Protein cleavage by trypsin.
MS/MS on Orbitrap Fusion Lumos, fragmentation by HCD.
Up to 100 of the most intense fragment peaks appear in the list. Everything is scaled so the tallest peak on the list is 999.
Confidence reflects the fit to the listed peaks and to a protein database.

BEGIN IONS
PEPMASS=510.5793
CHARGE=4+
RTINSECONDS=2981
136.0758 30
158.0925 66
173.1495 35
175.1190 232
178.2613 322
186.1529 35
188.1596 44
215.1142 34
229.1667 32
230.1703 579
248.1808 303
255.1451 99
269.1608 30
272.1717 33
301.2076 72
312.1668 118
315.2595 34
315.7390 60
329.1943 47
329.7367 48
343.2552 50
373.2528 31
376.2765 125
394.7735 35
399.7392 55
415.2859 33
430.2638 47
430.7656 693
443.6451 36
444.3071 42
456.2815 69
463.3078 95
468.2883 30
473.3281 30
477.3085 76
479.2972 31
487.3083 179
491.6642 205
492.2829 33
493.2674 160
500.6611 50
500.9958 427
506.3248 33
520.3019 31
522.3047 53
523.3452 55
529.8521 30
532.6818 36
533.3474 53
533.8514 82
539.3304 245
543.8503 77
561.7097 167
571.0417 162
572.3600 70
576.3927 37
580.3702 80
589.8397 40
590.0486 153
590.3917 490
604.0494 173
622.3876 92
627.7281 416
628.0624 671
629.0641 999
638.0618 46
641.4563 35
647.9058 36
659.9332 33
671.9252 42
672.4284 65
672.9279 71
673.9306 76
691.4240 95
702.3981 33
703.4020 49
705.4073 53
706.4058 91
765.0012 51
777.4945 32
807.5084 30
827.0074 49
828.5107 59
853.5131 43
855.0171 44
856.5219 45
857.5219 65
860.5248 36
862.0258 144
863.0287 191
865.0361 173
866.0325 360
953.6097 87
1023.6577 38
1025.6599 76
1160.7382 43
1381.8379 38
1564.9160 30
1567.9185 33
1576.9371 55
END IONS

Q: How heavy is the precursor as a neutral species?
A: 2038.288 Da, calculated as (m/z − 1.00728) × 4.

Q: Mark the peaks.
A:
mz,ion
430.77,b4++
230.17,whole tag
590.39,y9++
501.00,b8+++
539.33,y5
175.12,y1
487.31,b5++
571.04,b10+++
590.05,b11+++
312.17,y3-NH3
255.15,y2-NH3
691.42,y11++
953.61,y7
533.85,y8++
580.37,y12+++
543.85,b6++
477.31,y7++
301.21,b1
572.36,b7++
158.09,y1-NH3
522.30,y5-NH3
533.35,b9+++
329.74,b2++
329.19,y3
1381.84,y11
647.91,y10++
860.52,b4
641.46,int. LLGK(tmt)
506.32,p-NH3++++
272.17,y2
373.25,b3++

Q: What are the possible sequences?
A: (tmt)-AK(tmt)SDLLGK(tmt)PLGPR
Probability correct: 99%

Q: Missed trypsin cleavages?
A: 1, C-terminal to K2.

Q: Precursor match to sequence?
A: A theoretical m/z of 510.5791 puts the error at +0.5 ppm.